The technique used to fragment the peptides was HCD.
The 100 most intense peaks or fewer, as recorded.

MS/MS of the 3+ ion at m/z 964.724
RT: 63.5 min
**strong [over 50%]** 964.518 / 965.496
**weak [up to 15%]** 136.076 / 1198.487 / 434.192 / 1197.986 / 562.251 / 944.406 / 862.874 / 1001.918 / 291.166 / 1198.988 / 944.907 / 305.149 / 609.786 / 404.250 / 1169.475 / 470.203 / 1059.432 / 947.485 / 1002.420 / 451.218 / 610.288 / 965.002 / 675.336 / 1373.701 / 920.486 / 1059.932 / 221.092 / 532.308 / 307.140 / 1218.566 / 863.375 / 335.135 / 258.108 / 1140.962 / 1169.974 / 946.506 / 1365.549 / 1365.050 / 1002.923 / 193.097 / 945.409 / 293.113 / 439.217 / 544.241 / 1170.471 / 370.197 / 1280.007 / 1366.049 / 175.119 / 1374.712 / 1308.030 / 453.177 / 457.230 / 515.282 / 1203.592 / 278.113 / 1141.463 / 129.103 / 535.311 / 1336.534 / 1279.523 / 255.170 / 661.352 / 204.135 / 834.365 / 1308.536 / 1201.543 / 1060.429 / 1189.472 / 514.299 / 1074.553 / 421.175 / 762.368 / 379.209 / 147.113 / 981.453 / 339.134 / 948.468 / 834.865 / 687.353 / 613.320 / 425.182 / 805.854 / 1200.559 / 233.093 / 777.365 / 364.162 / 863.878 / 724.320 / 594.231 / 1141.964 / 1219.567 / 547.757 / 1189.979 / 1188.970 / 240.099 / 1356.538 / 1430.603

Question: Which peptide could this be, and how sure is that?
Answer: YGGGYGGYDDYGGYNDGYGFGSDRFGR (almost certain)

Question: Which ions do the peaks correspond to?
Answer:
ion	m/z
Imm-Y	136.08
y1	175.12
a2	193.10
b2	221.09
b3	278.11
a4	307.14
b4	335.14
y3	379.21
int. GYGF	425.18
y4	535.31
b7-18	594.23
y11^2	609.79
y11^2 isotope	610.29
y13^2	724.32
y7-17	777.37
y14^2	805.85
y15^2	834.37
y15^2 isotope	834.87
y16^2	862.87
y16^2 isotope	863.38
y16^2 2nd isotope	863.88
y17^2	944.41
y17^2 isotope	944.91
y17^2 2nd isotope	945.41
y9-17	981.45
y18^2	1001.92
y18^2 isotope	1002.42
y18^2 2nd isotope	1002.92
y19^2	1059.43
y19^2 isotope	1059.93
y19^2 2nd isotope	1060.43
y20^2	1140.96
y20^2 isotope	1141.46
y20^2 2nd isotope	1141.96
y21^2	1169.48
y21^2 isotope	1169.97
y21^2 2nd isotope	1170.47
y22-18^2	1188.97
y22-18^2 isotope	1189.47
y22-18^2 2nd isotope	1189.98
y22^2	1197.99
y22^2 isotope	1198.49
y22^2 2nd isotope	1198.99
y11-18	1200.56
y11-17	1201.54
y11	1218.57
y11 isotope	1219.57
y23^2	1279.52
y24^2	1308.03
y24^2 isotope	1308.54
y25^2	1336.53
y26-17^2	1356.54
y26^2	1365.05
y26^2 isotope	1365.55
y26^2 2nd isotope	1366.05
y13-17	1430.60

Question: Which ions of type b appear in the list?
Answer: b2, b3 and b4.

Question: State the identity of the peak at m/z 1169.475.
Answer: That's y21^2 at m/z 1169.475, in other words the last 21 residues (GYDDYGGYNDGYGFGSDRFGR), charge 2+.

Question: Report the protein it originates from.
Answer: Heterogeneous nuclear ribonucleoprotein H2 (HNRNPH2, P55795), residues 236 to 262.

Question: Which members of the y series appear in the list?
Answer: y1, y3, y4, y11, y13, y14, y15, y16, y17, y18, y19, y20, y21, y22, y23, y24, y25 and y26.